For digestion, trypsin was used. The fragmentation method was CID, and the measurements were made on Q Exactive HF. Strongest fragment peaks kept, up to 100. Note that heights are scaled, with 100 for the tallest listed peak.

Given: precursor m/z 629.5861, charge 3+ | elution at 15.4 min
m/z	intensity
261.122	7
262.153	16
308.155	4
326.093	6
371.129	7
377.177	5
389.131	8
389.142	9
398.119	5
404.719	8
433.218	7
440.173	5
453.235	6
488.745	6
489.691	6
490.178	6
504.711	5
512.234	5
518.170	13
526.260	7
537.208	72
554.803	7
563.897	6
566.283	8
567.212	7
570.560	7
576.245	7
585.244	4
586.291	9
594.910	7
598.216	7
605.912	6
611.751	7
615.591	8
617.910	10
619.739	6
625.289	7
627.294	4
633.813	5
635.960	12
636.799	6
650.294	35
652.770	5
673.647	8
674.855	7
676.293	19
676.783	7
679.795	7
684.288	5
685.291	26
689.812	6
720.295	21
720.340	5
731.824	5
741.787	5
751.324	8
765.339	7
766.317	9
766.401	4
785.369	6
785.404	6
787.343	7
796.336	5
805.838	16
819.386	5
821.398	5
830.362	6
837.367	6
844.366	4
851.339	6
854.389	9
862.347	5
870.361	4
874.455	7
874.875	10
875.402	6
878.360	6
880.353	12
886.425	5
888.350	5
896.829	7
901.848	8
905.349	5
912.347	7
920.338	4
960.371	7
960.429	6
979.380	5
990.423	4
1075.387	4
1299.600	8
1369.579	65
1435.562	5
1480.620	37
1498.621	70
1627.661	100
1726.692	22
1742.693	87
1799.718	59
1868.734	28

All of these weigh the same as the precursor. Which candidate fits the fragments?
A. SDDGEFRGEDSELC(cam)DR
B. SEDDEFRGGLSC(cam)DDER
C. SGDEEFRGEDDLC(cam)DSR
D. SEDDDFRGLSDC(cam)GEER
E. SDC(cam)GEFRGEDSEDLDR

Select C (SGDEEFRGEDDLC(cam)DSR).

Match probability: 0.99
Ion assignments: y13 at 1627.661, y14 at 1742.693, y4 at 537.208, y12 at 1498.621, y11 at 1369.579, y15 at 1799.718, y12-H2O at 1480.620, y5 at 650.294, y11 2+ at 685.291, y11-H2O 2+ at 676.293, y2 at 262.153, y13-NH3 2+ at 805.838, b5 at 518.170, y7 at 880.353, b4 at 389.131, internal EFR at 433.218, y11-NH3 2+ at 676.783, y10 2+ at 611.751, a5 at 490.178, b8 at 878.360, y7-H2O at 862.347, y3 at 377.177